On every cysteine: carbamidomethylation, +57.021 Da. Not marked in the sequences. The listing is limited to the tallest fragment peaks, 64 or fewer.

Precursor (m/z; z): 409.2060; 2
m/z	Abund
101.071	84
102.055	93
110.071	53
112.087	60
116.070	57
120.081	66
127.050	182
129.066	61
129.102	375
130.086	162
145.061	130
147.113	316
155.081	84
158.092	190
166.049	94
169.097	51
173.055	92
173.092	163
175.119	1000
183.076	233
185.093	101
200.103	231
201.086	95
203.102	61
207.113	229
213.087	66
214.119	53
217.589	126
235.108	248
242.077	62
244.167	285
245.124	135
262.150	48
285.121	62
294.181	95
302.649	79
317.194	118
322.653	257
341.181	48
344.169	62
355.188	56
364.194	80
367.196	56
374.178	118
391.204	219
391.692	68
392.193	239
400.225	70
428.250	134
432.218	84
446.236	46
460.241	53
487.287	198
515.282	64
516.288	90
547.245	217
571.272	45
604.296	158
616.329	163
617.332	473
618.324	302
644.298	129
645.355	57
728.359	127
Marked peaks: y1 147.11; y5 487.29; y7 645.36; b2 173.06; y1-H2O 129.10; y1-NH3 130.09; b3-H2O 242.08; a2 145.06
Interpretation: GDSAPATAK
Probability correct: 90%
Other contenders: none
Mods: none
Organism: Homo sapiens
Residues the ladder does not order: G1-D2, S3-A4, P5-A8

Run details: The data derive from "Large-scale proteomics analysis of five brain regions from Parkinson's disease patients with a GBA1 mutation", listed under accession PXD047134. Organism of origin: Homo sapiens. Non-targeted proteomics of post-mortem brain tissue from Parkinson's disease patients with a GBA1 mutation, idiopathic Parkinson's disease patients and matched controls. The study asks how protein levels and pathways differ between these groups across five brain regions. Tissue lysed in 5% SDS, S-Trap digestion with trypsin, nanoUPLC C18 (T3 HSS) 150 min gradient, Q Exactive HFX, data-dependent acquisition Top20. Sample conditions: material: brain tissue; clinical group: control. For digestion, trypsin was used. Fragmentation mode: HCD.